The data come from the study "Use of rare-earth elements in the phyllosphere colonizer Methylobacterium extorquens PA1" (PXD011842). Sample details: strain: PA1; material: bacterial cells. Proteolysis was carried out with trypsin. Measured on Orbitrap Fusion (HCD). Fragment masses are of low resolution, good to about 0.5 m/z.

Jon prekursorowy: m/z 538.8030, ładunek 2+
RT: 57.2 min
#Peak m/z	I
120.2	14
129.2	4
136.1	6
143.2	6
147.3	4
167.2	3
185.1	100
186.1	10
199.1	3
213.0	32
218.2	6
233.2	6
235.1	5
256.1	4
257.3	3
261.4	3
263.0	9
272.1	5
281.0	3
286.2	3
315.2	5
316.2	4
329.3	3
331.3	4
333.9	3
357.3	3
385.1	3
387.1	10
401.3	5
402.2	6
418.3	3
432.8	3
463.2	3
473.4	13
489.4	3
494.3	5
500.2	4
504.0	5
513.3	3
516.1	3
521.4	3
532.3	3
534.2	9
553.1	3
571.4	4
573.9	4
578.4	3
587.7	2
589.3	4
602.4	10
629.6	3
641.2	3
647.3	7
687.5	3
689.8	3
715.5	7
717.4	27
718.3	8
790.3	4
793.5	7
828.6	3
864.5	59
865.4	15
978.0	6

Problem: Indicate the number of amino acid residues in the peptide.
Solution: Its length is 10 residues.

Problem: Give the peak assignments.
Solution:
185.1,a2
864.5,y8
213.0,b2
717.4,y7
865.4,y8 13C
120.2,Imm-F
473.4,y5
602.4,y6
718.3,y7 13C
402.2,y4
218.2,y2
147.3,y1
331.3,y3
129.2,y1-H2O
432.8,y8++

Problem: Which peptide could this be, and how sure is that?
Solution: VLFDEAAIAK - confident, 99%

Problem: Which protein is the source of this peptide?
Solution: Hypoxanthine phosphoribosyltransferase (hpt, A0A2N9AQD2), residues 35 to 44.

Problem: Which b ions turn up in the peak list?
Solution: b2.